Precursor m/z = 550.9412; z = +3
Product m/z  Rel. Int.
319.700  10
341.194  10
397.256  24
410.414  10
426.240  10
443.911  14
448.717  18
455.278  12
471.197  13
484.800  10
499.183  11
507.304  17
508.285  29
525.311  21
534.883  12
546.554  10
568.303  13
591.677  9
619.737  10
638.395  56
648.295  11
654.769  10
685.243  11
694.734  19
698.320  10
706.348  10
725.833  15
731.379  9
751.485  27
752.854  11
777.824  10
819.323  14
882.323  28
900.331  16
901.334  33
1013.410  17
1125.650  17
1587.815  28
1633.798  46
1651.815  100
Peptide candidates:
* C[Pyro-carbamidomethyl]M[Oxidation]VHSAGGTLIQHLK - fair
Precursor neutral mass: 1649.802 Da
Explained peaks: 319.70 [y(5)++], 397.26 [y(3)], 455.28 [y(8)++], 471.20 [int. M[Oxidation]VHS], 507.30 [y(4)-H2O], 508.29 [y(4)-NH3], 525.31 [y(4)], 638.40 [y(5)], 685.24 [b(6)], 751.49 [y(6)], 752.85 [b(14)++], 882.32 [b(9)-H2O], 900.33 [b(9)], 1013.41 [b(10)]

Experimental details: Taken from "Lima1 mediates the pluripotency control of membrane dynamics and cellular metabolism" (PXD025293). Derived from Mus musculus. Conditions of this sample: treatment: proximity-dependent biotinylation of Lima1 interactors; extract: anti-biotin antibody enrichment of biotinylated peptides. enzyme=trypsin. Spectrometer: timsTOF Pro. Where isotope peaks gave a fragment's charge, it was converted to its singly charged m/z.